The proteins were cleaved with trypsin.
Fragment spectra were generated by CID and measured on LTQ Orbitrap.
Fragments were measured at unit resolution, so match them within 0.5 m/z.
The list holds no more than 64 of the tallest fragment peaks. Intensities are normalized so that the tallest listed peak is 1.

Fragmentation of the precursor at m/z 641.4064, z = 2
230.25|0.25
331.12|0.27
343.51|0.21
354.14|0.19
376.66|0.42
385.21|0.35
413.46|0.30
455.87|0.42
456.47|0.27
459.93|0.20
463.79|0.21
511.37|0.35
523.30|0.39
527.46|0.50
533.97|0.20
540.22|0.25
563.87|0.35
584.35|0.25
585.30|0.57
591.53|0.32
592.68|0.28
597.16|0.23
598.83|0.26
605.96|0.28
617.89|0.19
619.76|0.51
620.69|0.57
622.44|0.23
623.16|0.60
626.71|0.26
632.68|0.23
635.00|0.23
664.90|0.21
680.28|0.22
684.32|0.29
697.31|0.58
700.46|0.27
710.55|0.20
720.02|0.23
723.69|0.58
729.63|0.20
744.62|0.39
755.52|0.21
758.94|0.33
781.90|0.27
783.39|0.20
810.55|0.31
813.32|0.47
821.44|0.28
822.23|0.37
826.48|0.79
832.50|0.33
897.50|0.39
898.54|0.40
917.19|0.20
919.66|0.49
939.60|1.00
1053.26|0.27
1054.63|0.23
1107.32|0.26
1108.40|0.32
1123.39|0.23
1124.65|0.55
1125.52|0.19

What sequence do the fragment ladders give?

The precursor sits at m/z 641.4064 with charge 2+, so the neutral mass is 1280.798 Da.

Start at 19.018 (water plus a proton) and follow the y series from the C-terminus:
y? 385.21: +366.19 = an unresolved gap
y? 527.46: +142.25 = possibly A + A
y? 697.31: +169.85 = a gap, perhaps A + V, or G + L/I
y? 826.48: +129.17 = E
y? 939.60: +113.12 = L/I
Beyond the last y ion, up to the whole peptide (MH+): 342.21 = L/I with the terminal +229.16

The b ladder begins at 1.007 (a proton) and is read from the N-terminus:
b? 585.30: +584.29 = an unresolved gap
b? 684.32: +99.02 = V
b? 755.52: +71.20 = A
b? 897.50: +141.98 = possibly A + A
How far from the last b ion to MH+ minus water? 366.29 = an unresolved gap

That gives [TMT6plex]-LLEVA[gap 141.98][gap 366.19]; these steps do not settle the rest. L is written for L/I.

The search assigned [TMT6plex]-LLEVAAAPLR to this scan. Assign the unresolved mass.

141.98 Da is AA, whose residues add up to 142.074.
366.19 Da is PLR, whose residues add up to 366.238.
Total: 1280.802 Da calculated, 1280.798 Da from the precursor.

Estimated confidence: 99%
Annotated peaks: y3+ (385.21) | y5+ (527.46) | y7+ (697.31) | y8+ (826.48) | y9+ (939.60) | b3+ (585.30) | b4+ (684.32) | b5+ (755.52) | b7+ (897.50) | y7-NH3+ (680.28) | b2+ or y4+ (456.47) | parent-H2O++ (632.68)